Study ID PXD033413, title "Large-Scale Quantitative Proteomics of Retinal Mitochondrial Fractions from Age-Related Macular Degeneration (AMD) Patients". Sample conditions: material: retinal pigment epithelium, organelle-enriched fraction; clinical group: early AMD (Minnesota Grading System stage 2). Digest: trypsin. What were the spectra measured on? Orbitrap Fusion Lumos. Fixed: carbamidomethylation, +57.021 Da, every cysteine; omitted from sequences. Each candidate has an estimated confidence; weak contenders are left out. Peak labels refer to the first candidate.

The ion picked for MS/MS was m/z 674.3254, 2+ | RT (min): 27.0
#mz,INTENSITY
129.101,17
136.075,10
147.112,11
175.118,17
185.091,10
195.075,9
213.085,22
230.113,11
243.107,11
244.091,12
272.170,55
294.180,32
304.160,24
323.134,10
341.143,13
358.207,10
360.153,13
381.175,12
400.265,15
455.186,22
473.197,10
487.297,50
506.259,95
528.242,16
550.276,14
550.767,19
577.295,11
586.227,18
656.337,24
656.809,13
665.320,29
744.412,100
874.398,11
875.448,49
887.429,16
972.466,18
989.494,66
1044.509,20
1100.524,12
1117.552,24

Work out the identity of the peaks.
175.12 = y1, 272.17 = y2, 400.27 = y3, 487.30 = y4, 744.41 = y6, 875.45 = y7, 989.49 = y8, 1117.55 = y9, 473.20 = b4, 972.47 = y8-NH3, 1100.52 = y9-NH3, 550.28 = y9-H2O^2+, 550.77 = y9-NH3^2+, 213.09 = b2-H2O, 341.14 = b3-H2O, 455.19 = b4-H2O, 586.23 = b5-H2O, 665.32 = prec-H2O^2+, 230.11 = internal-TQ, 243.11 = internal-QN

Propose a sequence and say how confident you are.
ETQNMAWSKPR
Probability: 99%